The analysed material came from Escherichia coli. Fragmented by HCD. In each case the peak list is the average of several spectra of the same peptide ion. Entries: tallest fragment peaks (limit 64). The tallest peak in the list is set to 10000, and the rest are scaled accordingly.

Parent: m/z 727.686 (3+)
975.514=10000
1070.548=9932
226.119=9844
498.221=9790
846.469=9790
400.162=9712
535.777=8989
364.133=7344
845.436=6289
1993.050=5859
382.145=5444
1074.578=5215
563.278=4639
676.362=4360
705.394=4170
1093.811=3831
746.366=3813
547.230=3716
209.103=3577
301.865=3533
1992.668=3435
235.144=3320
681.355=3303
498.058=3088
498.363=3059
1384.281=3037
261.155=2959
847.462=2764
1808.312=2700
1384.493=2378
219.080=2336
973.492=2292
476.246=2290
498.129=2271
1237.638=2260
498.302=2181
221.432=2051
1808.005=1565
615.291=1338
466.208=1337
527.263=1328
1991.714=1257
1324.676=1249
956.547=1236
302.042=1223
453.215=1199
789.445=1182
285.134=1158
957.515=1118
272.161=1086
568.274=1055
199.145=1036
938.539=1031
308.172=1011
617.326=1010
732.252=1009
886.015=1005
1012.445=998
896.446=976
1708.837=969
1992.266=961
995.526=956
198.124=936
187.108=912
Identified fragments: y2 at 261.155, b3 at 272.161, y9-NH3²⁺ at 527.263, y9²⁺ at 535.777, y5 at 617.326, y6 at 746.366, y7 at 845.436, y8 at 973.492, b11 at 1012.445, y9 at 1070.548
Leading candidate: TGLLS[Phospho]SSAASGVPQVENLENK
Confidence: 30%
Other possibilities: TGLLSSSAAS[Phospho]GVPQVENLENK, 20%; TGLLSS[Phospho]SAASGVPQVENLENK, 20%; TGLLSSS[Phospho]AASGVPQVENLENK, 15%; other, 15%
The fragments leave the site open.
Protein match: Argininosuccinate synthase (argG, P0A6E4) | Position in protein: 425-445